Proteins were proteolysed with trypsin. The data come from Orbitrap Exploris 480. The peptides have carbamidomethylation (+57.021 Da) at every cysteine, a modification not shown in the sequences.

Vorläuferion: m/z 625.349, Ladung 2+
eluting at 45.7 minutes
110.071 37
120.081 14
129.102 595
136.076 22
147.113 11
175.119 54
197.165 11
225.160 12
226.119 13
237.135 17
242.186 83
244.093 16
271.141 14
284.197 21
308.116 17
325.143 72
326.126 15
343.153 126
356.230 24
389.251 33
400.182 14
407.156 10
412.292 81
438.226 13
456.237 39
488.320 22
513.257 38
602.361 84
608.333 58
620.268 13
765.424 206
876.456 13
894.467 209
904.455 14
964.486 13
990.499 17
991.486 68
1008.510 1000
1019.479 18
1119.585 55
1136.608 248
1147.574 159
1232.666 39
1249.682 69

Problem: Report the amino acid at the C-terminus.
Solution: Arginine (R)

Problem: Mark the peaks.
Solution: imm. Y (136.076), y1 (175.119), b2-NH3 (225.160), b2 (242.186), internal-NE (244.093), b3 (356.230), y3 (389.251), internal-NEY (407.156), y4 (488.320), y5 (602.361), y6 (765.424), y7-H2O (876.456), y7 (894.467), y8-H2O (990.499), y8-NH3 (991.486), y8 (1008.510), y9-NH3 (1119.585), y9 (1136.608), precursor (1249.682)

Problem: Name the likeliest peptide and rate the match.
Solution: LKNEYNVTIR [firm, 99%]

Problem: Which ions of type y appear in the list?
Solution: y1, y3, y4, y5, y6, y7, y8 and y9.